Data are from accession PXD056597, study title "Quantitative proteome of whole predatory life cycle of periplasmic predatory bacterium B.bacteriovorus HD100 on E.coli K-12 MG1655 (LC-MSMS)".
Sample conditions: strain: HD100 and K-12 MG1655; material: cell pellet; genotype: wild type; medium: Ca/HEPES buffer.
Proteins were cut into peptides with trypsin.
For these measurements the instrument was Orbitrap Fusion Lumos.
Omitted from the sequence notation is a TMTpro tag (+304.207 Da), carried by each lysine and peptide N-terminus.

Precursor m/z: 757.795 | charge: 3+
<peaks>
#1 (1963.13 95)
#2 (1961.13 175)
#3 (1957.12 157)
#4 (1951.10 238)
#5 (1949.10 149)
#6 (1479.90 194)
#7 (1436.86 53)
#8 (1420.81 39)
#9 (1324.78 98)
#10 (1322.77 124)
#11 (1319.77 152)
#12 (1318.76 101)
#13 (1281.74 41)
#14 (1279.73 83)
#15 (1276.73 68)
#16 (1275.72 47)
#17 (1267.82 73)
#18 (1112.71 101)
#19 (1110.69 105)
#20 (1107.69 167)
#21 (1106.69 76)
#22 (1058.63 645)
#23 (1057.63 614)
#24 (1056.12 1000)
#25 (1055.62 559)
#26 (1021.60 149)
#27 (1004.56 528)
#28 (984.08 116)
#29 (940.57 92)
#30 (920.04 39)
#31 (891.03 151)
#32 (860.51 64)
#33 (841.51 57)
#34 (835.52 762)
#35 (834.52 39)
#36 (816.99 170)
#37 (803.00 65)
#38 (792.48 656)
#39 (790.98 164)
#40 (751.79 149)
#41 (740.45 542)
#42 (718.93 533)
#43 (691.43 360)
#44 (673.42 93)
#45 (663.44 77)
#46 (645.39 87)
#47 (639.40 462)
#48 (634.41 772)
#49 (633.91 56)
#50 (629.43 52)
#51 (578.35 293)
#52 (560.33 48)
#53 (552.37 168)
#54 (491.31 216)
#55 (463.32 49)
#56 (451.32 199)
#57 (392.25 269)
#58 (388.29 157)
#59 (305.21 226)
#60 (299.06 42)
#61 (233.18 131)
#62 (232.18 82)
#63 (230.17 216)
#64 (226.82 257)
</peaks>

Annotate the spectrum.
whole tag (305.21), b1+ (392.25), y1+ (451.32), a2+ (463.32), b2+ (491.31), y2+ (552.37), b3-H2O+ (560.33), b3+ (578.35), internal-KPV (629.43), y6++ (634.41), y3+ (639.40), internal-PDK (645.39), a4+ (663.44), b4-H2O+ (673.42), b4+ (691.43), b8++ (718.93), y8++ (740.45), p-H2O+++ (751.79), y9++ (790.98), b5+ (792.48), b10++ (816.99), y5+ (835.52), internal-PDKPV (841.51), b11++ (860.51), y11++ (891.03), y12++ (940.57), b7+ (1004.56), y6+ (1267.82), b8+ (1436.86), y8+ (1479.90)

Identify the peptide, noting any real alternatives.
SVSLTPDKPVSTK (near certain, 99%)

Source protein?
Protein-tyrosine phosphatase 2 (Bd1204, Q6MNP0), residues 20 to 32.

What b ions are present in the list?
b1, b2, b3, b4, b5, b7, b8, b10 and b11.

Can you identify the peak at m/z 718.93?
It is b8++ at m/z 718.93: the first 8 residues (SVSLTPDK), charge 2+.